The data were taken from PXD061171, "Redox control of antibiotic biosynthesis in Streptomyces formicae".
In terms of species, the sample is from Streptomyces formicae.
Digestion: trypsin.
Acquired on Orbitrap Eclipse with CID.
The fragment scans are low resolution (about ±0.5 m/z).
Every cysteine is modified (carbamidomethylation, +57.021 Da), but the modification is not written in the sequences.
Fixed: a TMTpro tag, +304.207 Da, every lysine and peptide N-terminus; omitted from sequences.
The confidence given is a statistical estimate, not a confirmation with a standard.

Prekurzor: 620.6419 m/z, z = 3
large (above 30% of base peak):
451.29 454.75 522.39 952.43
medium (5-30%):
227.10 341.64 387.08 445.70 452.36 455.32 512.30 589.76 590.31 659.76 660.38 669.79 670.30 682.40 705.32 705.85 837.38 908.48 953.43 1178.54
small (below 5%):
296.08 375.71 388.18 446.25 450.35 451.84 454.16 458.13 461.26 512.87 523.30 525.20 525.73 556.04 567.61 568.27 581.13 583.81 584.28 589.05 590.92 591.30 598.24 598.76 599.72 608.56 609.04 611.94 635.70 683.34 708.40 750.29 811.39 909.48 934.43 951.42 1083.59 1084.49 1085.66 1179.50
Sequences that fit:
#1 GVECSDPECAK | almost certain
Modifications: only the fixed ones
Calculated monoisotopic mass: 1858.9050 Da
Precursor mass error: -0.6 ppm
Cleavages seen: 8 of 10
Protein match: Chaperone protein DnaK (KY5_6294c, A0A291QIA0)
Position in protein: 393-403
Neutral mass: 1858.904 Da
Residues whose order the peaks leave open: G1-V2, C4-S5
Marked peaks:
341.64: y3++
445.70: y5-H2O++
451.29: y1
454.75: y5++
461.26: b2
512.30: y6++
522.39: y2
523.30: y2 M+1
525.20: b7++
589.76: b8++
590.31: b3
669.79: b9++
682.40: y3
683.34: y3 M+1
705.32: b10++
811.39: y4
837.38: b5
908.48: y5
909.48: y5 M+1
934.43: b6-H2O
952.43: b6
953.43: b6 M+1
1178.54: b8
1179.50: b8 M+1